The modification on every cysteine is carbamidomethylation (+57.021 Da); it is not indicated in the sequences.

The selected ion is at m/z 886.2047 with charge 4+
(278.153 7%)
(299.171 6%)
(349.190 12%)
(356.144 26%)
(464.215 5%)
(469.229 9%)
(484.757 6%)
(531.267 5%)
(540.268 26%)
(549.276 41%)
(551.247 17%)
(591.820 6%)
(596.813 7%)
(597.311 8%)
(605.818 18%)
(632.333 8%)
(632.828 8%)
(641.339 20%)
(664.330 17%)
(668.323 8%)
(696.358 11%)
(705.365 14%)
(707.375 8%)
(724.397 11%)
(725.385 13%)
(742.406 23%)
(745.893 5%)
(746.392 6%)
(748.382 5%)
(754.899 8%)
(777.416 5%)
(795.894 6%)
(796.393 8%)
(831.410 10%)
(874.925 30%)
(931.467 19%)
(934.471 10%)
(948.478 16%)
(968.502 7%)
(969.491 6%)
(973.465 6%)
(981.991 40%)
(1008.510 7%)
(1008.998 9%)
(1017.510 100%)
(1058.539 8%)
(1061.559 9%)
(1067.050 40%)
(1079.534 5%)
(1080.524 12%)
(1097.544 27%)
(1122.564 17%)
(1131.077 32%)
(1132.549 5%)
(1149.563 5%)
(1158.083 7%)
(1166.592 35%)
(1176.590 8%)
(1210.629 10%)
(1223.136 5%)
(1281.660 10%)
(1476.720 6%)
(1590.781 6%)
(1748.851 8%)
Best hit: QSKPVTTPEEIAQVATISANGDKDIGNIISDAMK
Probability: 99%
Molecular formula: C150H253N41O55S | Explained intensity: 94% | Backbone bonds with an ion: 22 of 33 | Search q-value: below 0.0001 | Measured neutral mass: 3540.790 Da
Fragment ions: {"278.153": "y2", "349.190": "y3", "464.215": "y4", "551.247": "y5", "664.330": "y6", "777.416": "y7", "948.478": "y9", "1061.559": "y10", "1176.590": "y11", "1476.720": "y14", "1590.781": "y15", "795.894": "y15++", "831.410": "y16++", "1748.851": "y17", "874.925": "y17++", "931.467": "y18++", "981.991": "y19++", "1017.510": "y20++", "1067.050": "y21++", "1131.077": "y22++", "1166.592": "y23++", "1223.136": "y24++", "742.406": "b7", "968.502": "b9", "484.757": "b9++", "1097.544": "b10", "549.276": "b10++", "1210.629": "b11", "605.818": "b11++", "1281.660": "b12", "641.339": "b12++", "705.365": "b13++", "754.899": "b14++", "1008.510": "y20-H2O++", "1008.998": "y20-NH3++", "1058.539": "y21-NH3++", "1122.564": "y22-NH3++", "1158.083": "y23-NH3++", "724.397": "b7-H2O", "725.385": "b7-NH3", "1079.534": "b10-H2O", "1080.524": "b10-NH3", "540.268": "b10-H2O++", "596.813": "b11-H2O++", "632.333": "b12-H2O++", "632.828": "b12-NH3++", "696.358": "b13-H2O++", "745.893": "b14-H2O++", "746.392": "b14-NH3++", "299.171": "AQV internal", "356.144": "PEE internal", "469.229": "PEEI internal", "668.323": "PEEIAQ internal", "597.311": "b11-H2O++ isotope", "796.393": "y15++ isotope"}

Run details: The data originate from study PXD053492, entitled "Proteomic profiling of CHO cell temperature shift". Derived from Cricetulus griseus. Sample details: strain: CHO-K1 (monoclonal antibody producing); material: cells; medium: SFM-II; treatment: 37 °C (no shift). Digest: trypsin. These are HCD spectra acquired on Orbitrap Eclipse.